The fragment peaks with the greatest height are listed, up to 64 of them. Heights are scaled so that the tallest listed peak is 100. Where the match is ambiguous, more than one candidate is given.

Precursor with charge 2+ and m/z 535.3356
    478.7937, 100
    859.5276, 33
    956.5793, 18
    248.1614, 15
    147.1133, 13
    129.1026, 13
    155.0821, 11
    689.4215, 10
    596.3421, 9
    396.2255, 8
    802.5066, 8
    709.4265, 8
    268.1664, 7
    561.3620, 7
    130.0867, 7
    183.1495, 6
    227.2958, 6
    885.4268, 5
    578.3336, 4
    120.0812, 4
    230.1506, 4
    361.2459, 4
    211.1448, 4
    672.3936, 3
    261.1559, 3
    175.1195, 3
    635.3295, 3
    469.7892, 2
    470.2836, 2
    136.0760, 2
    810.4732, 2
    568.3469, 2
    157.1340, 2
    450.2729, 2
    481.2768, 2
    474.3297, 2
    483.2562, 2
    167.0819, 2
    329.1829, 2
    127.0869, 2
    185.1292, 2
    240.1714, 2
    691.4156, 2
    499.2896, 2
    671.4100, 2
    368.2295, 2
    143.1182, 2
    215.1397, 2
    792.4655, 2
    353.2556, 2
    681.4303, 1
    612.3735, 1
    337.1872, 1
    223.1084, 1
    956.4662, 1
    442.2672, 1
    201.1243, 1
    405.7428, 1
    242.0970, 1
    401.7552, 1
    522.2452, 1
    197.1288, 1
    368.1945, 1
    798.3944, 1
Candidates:
  IPGLQSLITK	0.99
Calculated monoisotopic mass: 1068.6543 Da
Mass error: +2.2 ppm
Bonds covered: 9 of 9
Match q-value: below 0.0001
Order not shown by the fragments: none
Fragment matches: y(9)^2 478.7937; y(8) 859.5276; y(9) 956.5793; y(2) 248.1614; y(1) 147.1133; y(1)-18 129.1026; int. PG 155.0821; y(6) 689.4215; b(6) 596.3421; int. PGLQ 396.2255; y(7) 802.5066; b(7) 709.4265; b(3) 268.1664; y(5) 561.3620; y(1)-17 130.0867; a(2) 183.1495; b(6)-18 578.3336; y(2)-18 230.1506; y(3) 361.2459; b(2) 211.1448; y(6)-17 672.3936; y(9)-18^2 469.7892; y(9)-17^2 470.2836; a(6) 568.3469; y(4) 474.3297; int. PGLQS 483.2562; int. LQS 329.1829; int. PG-28 127.0869; a(3) 240.1714; b(7)-18 691.4156; y(6)-18 671.4100; int. IT 215.1397; a(7) 681.4303; int. LQSL 442.2672; int. SL 201.1243; y(7)^2 401.7552; int. IT-18 197.1288

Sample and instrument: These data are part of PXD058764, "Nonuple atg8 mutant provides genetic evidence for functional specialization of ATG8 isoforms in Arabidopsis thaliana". Sample origin: Arabidopsis thaliana. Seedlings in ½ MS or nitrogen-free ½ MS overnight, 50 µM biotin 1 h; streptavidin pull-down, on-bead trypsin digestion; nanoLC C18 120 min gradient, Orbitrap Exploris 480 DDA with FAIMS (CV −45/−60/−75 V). The sample: strain: Col-0; material: seedlings, 7-day-old; extract: streptavidin pull-down of biotinylated proteins, on-bead trypsin digest. The protease used was trypsin. MS/MS on Orbitrap Exploris 480, fragmentation by HCD.